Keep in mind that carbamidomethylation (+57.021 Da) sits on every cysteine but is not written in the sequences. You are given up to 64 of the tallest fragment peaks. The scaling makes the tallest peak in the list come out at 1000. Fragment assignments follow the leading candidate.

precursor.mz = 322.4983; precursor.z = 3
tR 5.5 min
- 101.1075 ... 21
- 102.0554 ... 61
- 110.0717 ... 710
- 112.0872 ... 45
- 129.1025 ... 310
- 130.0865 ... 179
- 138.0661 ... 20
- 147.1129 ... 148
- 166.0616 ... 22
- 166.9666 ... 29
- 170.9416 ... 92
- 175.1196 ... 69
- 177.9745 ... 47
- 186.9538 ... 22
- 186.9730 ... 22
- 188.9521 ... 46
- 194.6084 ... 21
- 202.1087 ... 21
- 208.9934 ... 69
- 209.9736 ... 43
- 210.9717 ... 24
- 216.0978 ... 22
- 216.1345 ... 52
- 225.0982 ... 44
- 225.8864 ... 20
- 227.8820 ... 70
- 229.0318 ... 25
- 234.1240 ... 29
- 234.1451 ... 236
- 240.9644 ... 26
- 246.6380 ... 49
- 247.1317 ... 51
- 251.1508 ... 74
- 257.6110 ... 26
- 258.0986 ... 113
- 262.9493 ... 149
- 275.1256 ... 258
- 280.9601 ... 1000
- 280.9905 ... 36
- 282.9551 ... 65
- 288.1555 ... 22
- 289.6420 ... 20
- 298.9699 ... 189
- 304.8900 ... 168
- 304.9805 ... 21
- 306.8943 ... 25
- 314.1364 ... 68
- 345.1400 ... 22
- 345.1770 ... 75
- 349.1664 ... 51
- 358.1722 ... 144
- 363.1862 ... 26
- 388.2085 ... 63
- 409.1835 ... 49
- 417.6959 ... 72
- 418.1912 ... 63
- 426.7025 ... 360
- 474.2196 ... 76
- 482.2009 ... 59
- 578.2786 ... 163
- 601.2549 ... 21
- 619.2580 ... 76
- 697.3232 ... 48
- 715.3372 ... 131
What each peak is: 147.1129 [y1] | 234.1451 [y2] | 363.1862 [y3] | 578.2786 [y5] | 289.6420 [y5++] | 715.3372 [y6] | 358.1722 [y6++] | 426.7025 [y7++] | 251.1508 [b2] | 388.2085 [b3] | 194.6084 [b3++] | 129.1025 [y1-H2O] | 130.0865 [y1-NH3] | 216.1345 [y2-H2O] | 345.1770 [y3-H2O] | 474.2196 [y4-NH3] | 697.3232 [y6-H2O] | 349.1664 [y6-H2O++] | 417.6959 [y7-H2O++] | 418.1912 [y7-NH3++] | 216.0978 [internal SQ] | 225.0982 [internal HS] | 247.1317 [internal HH-CO] | 275.1256 [internal HH] | 345.1400 [internal SQE] | 482.2009 [internal HSQE] | 101.1075 [immonium K] | 102.0554 [immonium E] | 110.0717 [immonium H]
Peptide matches: {"IHHSQESK": "firm"}
Modified residues: none
Formula: C40H64N14O14
Calculated mass: 964.4726 Da
Error: +0.4 ppm
Explained intensity: 56%
Bonds covered: 6 of 7
Taxon: Homo sapiens
Neutral mass: 964.473 Da
Order taken from the database: S4-Q5

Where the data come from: The sample originates from Homo sapiens. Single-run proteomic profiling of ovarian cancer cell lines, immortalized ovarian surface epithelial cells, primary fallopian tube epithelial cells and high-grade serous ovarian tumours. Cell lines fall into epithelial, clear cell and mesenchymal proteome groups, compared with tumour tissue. The proteins had been digested by trypsin. Fragmented by HCD.